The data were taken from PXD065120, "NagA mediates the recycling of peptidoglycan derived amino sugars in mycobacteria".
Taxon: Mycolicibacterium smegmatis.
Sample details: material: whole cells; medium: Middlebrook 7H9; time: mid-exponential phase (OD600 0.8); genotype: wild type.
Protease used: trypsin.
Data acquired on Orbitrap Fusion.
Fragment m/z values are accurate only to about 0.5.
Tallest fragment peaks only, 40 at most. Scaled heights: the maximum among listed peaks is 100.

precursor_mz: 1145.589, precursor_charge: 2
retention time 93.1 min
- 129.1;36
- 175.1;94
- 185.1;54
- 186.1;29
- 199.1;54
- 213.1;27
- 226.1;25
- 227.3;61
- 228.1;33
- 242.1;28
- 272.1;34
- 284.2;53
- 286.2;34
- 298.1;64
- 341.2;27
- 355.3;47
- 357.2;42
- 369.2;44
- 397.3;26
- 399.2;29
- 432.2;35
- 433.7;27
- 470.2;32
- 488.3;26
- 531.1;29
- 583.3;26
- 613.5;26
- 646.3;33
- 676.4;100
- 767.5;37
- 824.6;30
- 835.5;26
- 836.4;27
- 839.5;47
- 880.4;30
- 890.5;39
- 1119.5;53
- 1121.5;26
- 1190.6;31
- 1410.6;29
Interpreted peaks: 676.4 (y5), 175.1 (y1), 298.1 (b3), 227.3 (b2), 199.1 (a2), 1119.5 (y10), 369.2 (b4), 890.5 (y7), 432.2 (y3-H2O), 1190.6 (y11), 880.4 (b9), 1410.6 (y13), 341.2 (a4), 583.3 (b6)
Call: LLAAVDPTVGYAGGDTIPEQFR, 90%
Mods: none
Molecular formula: C103H160N26O33
Explained intensity: 44%
Stretches of unproven order: V5-D6, P7-V9, G10-Y11, G13-D15, T16-I17, P18-F21